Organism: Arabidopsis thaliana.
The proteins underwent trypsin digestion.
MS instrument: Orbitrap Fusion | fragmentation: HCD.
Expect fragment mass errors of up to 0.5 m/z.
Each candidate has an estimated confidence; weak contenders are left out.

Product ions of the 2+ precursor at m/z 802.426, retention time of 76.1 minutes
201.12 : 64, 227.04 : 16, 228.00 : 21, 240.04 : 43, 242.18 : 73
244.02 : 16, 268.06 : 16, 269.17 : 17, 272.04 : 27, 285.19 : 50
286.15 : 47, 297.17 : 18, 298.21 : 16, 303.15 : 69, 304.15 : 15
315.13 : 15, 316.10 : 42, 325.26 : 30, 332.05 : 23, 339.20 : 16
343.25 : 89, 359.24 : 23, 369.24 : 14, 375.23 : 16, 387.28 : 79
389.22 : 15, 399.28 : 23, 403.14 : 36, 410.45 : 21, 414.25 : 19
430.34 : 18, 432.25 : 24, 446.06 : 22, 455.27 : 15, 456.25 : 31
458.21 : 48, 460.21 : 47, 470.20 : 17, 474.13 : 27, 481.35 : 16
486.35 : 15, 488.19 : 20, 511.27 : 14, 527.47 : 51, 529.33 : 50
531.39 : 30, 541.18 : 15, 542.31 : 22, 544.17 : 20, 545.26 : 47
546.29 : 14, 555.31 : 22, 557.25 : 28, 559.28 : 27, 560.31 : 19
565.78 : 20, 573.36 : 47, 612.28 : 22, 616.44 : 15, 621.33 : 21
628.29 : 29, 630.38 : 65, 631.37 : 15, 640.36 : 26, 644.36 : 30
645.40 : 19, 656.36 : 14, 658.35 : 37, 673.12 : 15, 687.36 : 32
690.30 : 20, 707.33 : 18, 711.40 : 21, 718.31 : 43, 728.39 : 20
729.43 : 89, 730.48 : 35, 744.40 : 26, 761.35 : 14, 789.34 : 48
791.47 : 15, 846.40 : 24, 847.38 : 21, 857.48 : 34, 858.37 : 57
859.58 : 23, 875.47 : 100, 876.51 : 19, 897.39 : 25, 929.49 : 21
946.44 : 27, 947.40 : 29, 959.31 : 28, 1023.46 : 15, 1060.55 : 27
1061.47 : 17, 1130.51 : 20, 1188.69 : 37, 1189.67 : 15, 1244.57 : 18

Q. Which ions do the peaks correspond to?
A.
* 303.15 = y3 +NGL
* 707.33 = y7
* 875.47 = y9 +PA
* 946.44 = y10 +A
* 242.18 = b3 +AAV
* 343.25 = b4 +T
* 511.27 = b6 +PA
* 658.35 = b7 +F
* 729.43 = b8 +A
* 1060.55 = b11 +PAY
* 1188.69 = b13 +AG
* 285.19 = y3-H2O
* 399.28 = y4-NH3
* 455.27 = y5-H2O
* 929.49 = y10-NH3
* 325.26 = b4-H2O
* 640.36 = b7-H2O
* 711.40 = b8-H2O
* 315.13 = a4
* 630.38 = a7
* 730.48 = b8 13C
* 876.51 = y9 13C
* 1061.47 = b11 13C
* 1189.67 = b13 13C

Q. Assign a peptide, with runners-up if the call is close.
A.
  AAVTPAFAPAYAGINGL (confidence 0.99)

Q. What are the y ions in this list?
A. y3, y7, y9 and y10.

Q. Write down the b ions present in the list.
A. b3, b4, b6, b7, b8, b11 and b13.